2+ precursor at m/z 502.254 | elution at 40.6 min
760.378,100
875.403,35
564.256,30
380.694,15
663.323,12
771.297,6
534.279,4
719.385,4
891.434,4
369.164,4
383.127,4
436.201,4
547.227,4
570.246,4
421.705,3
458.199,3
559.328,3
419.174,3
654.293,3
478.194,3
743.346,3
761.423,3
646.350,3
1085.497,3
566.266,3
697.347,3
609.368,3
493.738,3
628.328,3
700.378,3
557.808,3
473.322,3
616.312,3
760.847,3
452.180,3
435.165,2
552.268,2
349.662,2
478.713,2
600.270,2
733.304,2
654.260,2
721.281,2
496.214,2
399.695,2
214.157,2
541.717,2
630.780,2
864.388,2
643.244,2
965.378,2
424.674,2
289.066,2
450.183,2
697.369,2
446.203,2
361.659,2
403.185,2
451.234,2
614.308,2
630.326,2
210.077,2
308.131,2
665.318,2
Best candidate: KDPVQC[Propionamide]SR
Reliability: 99%
Modifications: propionamide on C6 | Molecular formula: C40H70N14O14S | Theoretical neutral mass: 1002.4917 Da | Backbone bonds with an ion: 5 of 7 | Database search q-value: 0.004 | Protein: Parkinson disease protein 7 (PARK7, Q99497) | Protein positions: 41-48 | Protein's organism: Homo sapiens
Fragment ions:
380.694,y6++
419.174,y3-NH3
436.201,y3
493.738,precursor-NH3++
547.227,y4-NH3
564.256,y4
663.323,y5
743.346,y6-NH3
760.378,y6
875.403,y7

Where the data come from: The biological material was derived from Homo sapiens. Conditions of this sample: material: cerebral cortex; clinical group: Alzheimer disease; extract: sarkosyl-insoluble fraction. Protease for the digest: trypsin. The instrument was timsTOF Pro.